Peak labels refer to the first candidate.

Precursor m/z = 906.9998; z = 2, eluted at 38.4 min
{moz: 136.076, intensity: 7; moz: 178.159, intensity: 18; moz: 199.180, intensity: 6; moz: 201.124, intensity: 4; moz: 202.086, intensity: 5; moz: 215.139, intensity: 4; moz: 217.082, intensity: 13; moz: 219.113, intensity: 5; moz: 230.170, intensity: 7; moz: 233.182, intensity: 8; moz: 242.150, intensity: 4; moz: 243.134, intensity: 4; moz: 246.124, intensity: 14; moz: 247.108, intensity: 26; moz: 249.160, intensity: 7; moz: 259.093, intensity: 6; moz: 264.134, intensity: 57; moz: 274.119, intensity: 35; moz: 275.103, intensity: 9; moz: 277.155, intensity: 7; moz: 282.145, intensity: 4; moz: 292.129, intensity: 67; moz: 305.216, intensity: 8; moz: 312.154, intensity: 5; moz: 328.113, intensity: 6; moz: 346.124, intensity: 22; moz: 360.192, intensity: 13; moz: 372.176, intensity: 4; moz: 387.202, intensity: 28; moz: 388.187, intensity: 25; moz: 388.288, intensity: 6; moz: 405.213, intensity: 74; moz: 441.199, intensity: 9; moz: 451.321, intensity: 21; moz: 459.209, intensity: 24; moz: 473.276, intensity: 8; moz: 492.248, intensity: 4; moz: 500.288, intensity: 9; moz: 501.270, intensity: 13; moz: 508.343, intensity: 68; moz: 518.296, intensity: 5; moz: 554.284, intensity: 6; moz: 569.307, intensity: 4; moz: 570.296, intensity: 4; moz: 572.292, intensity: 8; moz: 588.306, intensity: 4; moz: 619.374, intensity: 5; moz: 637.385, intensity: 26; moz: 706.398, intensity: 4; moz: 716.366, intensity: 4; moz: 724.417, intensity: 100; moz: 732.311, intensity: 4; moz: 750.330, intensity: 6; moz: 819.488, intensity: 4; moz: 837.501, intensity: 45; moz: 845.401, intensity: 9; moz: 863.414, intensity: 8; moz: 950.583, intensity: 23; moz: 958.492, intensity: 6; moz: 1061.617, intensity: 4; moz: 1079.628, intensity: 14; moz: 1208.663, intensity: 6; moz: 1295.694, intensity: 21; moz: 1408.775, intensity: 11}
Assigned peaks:
| m/z | ion |
|---|---|
| 451.321 | y1+ |
| 508.343 | y2+ |
| 637.385 | y3+ |
| 724.417 | y4+ |
| 837.501 | y5+ |
| 950.583 | y6+ |
| 1079.628 | y7+ |
| 1208.663 | y8+ |
| 1295.694 | y9+ |
| 1408.775 | y10+ |
| 292.129 | b2+ |
| 405.213 | b3+ |
| 518.296 | b4+ |
| 863.414 | b7+ |
| 619.374 | y3-H2O+ |
| 819.488 | y5-H2O+ |
| 1061.617 | y7-H2O+ |
| 274.119 | b2-H2O+ |
| 275.103 | b2-NH3+ |
| 387.202 | b3-H2O+ |
| 388.187 | b3-NH3+ |
| 500.288 | b4-H2O+ |
| 501.270 | b4-NH3+ |
| 588.306 | b5-NH3+ |
| 716.366 | b6-H2O+ |
| 845.401 | b7-H2O+ |
| 958.492 | b8-H2O+ |
| 264.134 | a2+ |
| 201.124 | int(IS) |
| 215.139 | int(EL-CO) |
| 217.082 | int(SE) |
| 243.134 | int(EL) |
| 249.160 | int(YI-CO) |
| 259.093 | int(EE) |
| 277.155 | int(YI) |
| 328.113 | int(SEE-H2O) |
| 346.124 | int(SEE) |
| 372.176 | int(EEL) |
| 459.209 | int(ISEE) |
| 136.076 | immonium Y |
| 305.216 | cleaved tag |
Proposed peptides: {"QYIISEELISEGK[TMTpro]": "99%"}
PTMs: a TMTpro tag on K13
Formula: C75[13C]7H134N16[15N]2O27
Theoretical neutral mass: 1811.9841 Da
Mass error: +0.5 ppm
Intensity explained: 82%
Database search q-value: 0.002
Protein match: ADP-sugar pyrophosphatase (NUDT5, Q9UKK9)
Residues: 15-27
Observed mass: 1811.985 Da

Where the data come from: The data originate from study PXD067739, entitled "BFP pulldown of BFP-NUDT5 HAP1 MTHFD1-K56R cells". This one is from Homo sapiens. The study looks for proteins that interact with NUDT5 by pulling down BFP-tagged NUDT5 from HAP1 cells carrying the MTHFD1 K56R mutation. Cells were grown in full IMDM, IMDM with dialysed FBS, or dialysed medium with adenosine; a catalytically inactive NUDT5 E112Q variant was also tested, and NUDT5 knockout cells served as control. Samples were in duplicate and multiplexed with TMT. Sample details: strain: HAP1; material: cells; genotype: MTHFD1 K56R; extract: BFP pulldown. Digest: trypsin. Instrument: Orbitrap Fusion Lumos; fragmentation: HCD.